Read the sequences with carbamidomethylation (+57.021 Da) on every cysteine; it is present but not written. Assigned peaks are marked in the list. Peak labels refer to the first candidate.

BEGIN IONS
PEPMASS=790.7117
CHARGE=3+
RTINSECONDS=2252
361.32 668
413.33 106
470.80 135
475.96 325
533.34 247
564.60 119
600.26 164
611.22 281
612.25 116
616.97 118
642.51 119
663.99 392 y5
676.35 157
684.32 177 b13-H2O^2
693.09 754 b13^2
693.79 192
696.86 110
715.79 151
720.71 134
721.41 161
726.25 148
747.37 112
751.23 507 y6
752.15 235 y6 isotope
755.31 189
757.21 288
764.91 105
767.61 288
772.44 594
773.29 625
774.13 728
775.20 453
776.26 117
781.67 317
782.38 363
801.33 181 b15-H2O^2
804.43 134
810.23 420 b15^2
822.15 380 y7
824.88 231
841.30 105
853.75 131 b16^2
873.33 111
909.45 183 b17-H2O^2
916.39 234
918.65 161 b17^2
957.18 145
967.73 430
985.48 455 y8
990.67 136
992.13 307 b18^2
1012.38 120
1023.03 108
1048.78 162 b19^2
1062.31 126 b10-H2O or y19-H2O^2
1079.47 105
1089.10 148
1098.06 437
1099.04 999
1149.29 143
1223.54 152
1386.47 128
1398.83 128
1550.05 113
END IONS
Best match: DLSVDHLTAQAAYYASEM(+15.99)NVR [probable, 90%]
Calculated mass: 2369.0958 Da
Matched intensity: 28%
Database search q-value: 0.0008
Protein: Uncharacterized protein (AIM24 family) (C8U37_11827, A0A2T5IEH8)
Location: 30-50
Taxon: Trichococcus patagoniensis
Measured neutral mass: 2369.113 Da
Residues the ladder does not order: D1-Y13, V20-R21

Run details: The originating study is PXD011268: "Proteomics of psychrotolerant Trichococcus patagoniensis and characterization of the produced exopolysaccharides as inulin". The sample was sourced from Trichococcus patagoniensis. Experimental condition: strain: DSM 18806T; material: cells; treatment: growth at 30 °C; extract: French press lysate, in-gel tryptic digest; fraction: gel slice c. Protein cleavage by trypsin. Run on LTQ Orbitrap, fragmented with CID. The fragment scans are low resolution (about ±0.5 m/z).